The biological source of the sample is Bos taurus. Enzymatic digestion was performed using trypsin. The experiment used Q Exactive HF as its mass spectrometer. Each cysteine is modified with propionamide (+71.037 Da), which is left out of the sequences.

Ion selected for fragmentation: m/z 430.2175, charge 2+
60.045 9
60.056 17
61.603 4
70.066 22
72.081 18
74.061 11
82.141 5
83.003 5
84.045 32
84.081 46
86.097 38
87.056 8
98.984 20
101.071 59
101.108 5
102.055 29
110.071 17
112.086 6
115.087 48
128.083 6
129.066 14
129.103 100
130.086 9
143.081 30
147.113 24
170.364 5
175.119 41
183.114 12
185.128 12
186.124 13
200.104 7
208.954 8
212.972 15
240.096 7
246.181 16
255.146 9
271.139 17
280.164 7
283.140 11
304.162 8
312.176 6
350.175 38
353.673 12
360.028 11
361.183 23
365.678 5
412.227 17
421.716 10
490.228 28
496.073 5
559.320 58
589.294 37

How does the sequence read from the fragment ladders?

The precursor is at m/z 430.2175, its charge is 2+, and its neutral mass is 858.420 Da.

Starting from water plus a proton (19.018), the y series reads from the C-terminus:
y1 175.119: +156.101 = R
y2 304.162: +129.043 = E
y3 361.183: +57.021 = G
y4 490.228: +129.045 = E
y5 589.294: +99.066 = V
MH+ exceeds the last y ion by 270.13, corresponding to tentatively N + R, order unknown

The b-ion series, read from the N-terminus, with a start of 1.007 (one proton):
b2 143.081: +142.074 = a mass that would fit A + A
b3 271.139: +128.058 = Q

Partial sequence: [142.074]QVEGER.

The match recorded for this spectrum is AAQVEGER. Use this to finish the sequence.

AA weighs 142.074, for the gap of 142.074.
Total: 858.420 Da calculated, 858.420 Da from the precursor.

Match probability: 0.99
Ions assigned:
imm. V 72.08
imm. E-H2O 84.05
imm. Q 101.07
imm. E 102.06
imm. R-NH3 112.09
a2 115.09
b2 143.08
y1 175.12
b3 271.14
y2 304.16
y6-H2O++ 350.18
y3 361.18
y4 490.23
y5 589.29